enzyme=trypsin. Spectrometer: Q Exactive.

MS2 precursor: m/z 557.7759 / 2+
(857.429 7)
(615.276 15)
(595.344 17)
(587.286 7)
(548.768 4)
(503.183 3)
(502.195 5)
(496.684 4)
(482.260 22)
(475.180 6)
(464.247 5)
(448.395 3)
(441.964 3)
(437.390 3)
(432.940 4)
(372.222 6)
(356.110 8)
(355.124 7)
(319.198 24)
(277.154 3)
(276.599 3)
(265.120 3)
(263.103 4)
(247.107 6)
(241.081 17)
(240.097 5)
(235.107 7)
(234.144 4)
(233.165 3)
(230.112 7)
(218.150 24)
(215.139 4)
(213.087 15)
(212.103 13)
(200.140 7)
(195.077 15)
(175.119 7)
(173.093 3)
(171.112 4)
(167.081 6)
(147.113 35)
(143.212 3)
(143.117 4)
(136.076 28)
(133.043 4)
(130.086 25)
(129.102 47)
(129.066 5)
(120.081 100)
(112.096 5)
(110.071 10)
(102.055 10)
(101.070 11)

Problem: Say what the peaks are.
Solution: {"y(1) +K": 147.113, "y(2) +A": 218.150, "y(3) +T": 319.198, "y(4) +Y": 482.260, "y(5) +L": 595.344, "y(1)-H2O": 129.102, "y(1)-NH3": 130.086, "y(2)-H2O": 200.140, "y(4)-H2O": 464.247, "b(2)-H2O": 240.097, "b(2)-NH3": 241.081, "b(3)-H2O": 355.124, "b(3)-NH3": 356.110, "b(4)-H2O": 502.195, "b(5)-H2O": 615.276, "a(1)": 101.070, "a(2)": 230.112, "precursor-H2O²⁺": 548.768, "internal TA": 173.093, "internal DF-CO": 235.107, "internal YT-H2O": 247.107, "internal DF": 263.103, "internal YT": 265.120, "internal LY": 277.154, "immonium E": 102.055, "immonium F": 120.081, "immonium Y": 136.076}

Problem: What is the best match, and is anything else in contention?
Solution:
1. QEDFLYTAK | secure